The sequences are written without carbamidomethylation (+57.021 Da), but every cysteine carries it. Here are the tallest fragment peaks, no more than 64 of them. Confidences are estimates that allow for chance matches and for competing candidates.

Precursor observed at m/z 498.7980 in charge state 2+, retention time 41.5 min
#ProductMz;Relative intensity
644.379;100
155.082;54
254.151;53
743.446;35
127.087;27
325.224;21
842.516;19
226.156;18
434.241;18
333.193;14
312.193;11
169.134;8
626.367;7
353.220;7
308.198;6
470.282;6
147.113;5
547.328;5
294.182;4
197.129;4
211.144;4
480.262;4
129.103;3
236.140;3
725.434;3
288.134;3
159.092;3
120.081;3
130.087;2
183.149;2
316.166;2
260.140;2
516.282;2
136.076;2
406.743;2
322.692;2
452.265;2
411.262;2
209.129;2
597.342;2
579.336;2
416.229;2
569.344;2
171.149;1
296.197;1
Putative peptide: GPVVPLTWK
Conf.: almost certain
Modified residues: none
Molecular formula: C49H77N11O11
Precursor mass error: +1.0 ppm
Intensity explained: 93%
From protein: Galactosylceramide sulfotransferase (GAL3ST1, Q99999)
Protein positions: 178-186
Assignments: 127.087: a2; 129.103: y1-H2O; 130.087: y1-NH3; 147.113: y1; 155.082: b2; 159.092: W immonium; 169.134: int(PV-CO); 183.149: int(PL-CO); 197.129: int(PV); 211.144: int(PL); 226.156: a3; 236.140: b3-H2O; 254.151: b3; 260.140: int(TW-CO); 288.134: int(TW); 294.182: int(PLT-H2O); 296.197: int(PVV); 312.193: int(PLT); 316.166: y2-NH3; 322.692: y5++; 325.224: a4; 333.193: y2; 353.220: b4; 411.262: int(VPLT); 416.229: y3-H2O; 434.241: y3; 547.328: y4; 626.367: y5-H2O; 644.379: y5; 725.434: y6-H2O; 743.446: y6; 842.516: y7

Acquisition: The analysed material came from Homo sapiens. Fragmentation was done with HCD.